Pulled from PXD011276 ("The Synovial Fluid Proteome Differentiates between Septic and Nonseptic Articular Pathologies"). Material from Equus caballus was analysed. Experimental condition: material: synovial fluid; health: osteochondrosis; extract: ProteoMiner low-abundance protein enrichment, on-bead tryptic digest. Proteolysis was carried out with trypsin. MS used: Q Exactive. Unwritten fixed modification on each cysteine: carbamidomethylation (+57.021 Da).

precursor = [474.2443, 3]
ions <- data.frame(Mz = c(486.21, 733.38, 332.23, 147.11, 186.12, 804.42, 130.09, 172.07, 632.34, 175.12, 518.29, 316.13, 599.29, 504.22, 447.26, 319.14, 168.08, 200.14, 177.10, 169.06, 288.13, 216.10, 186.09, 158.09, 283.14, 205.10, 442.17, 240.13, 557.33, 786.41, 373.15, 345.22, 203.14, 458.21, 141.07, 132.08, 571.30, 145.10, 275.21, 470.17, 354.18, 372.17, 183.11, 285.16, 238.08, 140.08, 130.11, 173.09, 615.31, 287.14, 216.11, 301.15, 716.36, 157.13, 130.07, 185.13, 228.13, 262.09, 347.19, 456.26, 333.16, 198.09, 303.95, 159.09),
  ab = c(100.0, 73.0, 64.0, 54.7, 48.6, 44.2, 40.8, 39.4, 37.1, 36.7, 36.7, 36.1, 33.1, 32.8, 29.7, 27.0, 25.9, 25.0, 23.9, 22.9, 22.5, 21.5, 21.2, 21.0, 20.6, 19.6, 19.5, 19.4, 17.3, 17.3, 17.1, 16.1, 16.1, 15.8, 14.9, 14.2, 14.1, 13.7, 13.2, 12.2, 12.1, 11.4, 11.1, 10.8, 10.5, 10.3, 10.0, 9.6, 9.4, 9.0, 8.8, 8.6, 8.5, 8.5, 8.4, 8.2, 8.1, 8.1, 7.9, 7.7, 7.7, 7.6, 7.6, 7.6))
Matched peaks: 130.09 y1-NH3+, 145.10 internal AT-CO, 147.11 y1+, 157.13 internal IA-CO, 158.09 a2+, 168.08 b2-H2O+, 169.06 b2-NH3+, 172.07 internal GN, 173.09 internal AT, 177.10 internal GF-CO, 185.13 internal IA, 186.09 b2+, 186.12 internal GK, 198.09 internal TN-H2O, 200.14 internal NI-CO, 205.10 internal GF, 216.10 internal TN, 228.13 internal NI, 275.21 y2+, 285.16 internal GNI, 287.14 internal ATN, 301.15 internal DGK, 316.13 b3-NH3+, 319.14 internal FGN, 332.23 y3+, 333.16 b3+, 372.17 b4-H2O+, 373.15 b4-NH3+, 447.26 y4+, 486.21 b5-H2O+, 504.22 b5+, 518.29 y5+, 599.29 b6-H2O+, 615.31 y6-NH3+, 632.34 y6+, 716.36 y7-NH3+, 733.38 y7+, 786.41 y8-H2O+, 804.42 y8+
Call: QGFGNIATNADGKK
Assignment confidence: 99%
Monoisotopic mass: 1419.7106 Da; Error: +0.3 ppm; Share of listed intensity explained: 75%; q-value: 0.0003; Species: Equus caballus; Measured neutral mass: 1419.711 Da